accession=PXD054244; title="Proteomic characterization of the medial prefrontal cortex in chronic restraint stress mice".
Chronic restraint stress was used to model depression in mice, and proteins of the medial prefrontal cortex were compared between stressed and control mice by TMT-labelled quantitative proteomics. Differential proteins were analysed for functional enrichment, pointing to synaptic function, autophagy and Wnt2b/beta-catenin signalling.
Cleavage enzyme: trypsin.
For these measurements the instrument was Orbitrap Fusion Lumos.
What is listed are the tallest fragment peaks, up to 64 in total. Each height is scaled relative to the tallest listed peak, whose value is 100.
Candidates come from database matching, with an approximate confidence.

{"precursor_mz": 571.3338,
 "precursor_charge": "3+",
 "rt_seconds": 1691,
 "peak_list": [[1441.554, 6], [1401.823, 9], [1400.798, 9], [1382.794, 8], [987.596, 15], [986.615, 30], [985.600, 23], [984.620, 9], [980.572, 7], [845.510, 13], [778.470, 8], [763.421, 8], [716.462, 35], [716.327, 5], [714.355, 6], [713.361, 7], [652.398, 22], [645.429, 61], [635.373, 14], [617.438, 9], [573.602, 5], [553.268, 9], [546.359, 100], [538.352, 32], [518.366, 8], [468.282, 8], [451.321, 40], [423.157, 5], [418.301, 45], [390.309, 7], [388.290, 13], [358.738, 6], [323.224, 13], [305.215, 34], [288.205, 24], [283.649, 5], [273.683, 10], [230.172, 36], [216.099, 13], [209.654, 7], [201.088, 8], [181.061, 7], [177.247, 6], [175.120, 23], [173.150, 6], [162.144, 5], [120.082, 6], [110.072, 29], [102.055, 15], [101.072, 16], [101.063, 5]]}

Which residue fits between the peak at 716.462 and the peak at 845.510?
The two peaks differ by 129.048; this matches glutamate (E), residue mass 129.043.

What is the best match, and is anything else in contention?
[TMTpro]-LQVAESQNSK[TMTpro] (very strong, 99%)

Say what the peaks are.
mz,ion
451.321,y1 +K[TMTpro]
538.352,y2 +S
652.398,y3 +N
418.301,b1 +[TMTpro]-L
546.359,b2 +Q
645.429,b3 +V
716.462,b4 +A
845.510,b5 +E
635.373,y3-NH3
763.421,y4-NH3
390.309,a1
518.366,a2
617.438,a3
201.088,int AE
216.099,int SQ
101.072,imm Q
102.055,imm E
305.215,tag ion

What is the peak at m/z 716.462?
m/z 716.462 = b4; the first 4 residues (LQVA), charge 1+.

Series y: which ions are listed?
y1, y2 and y3.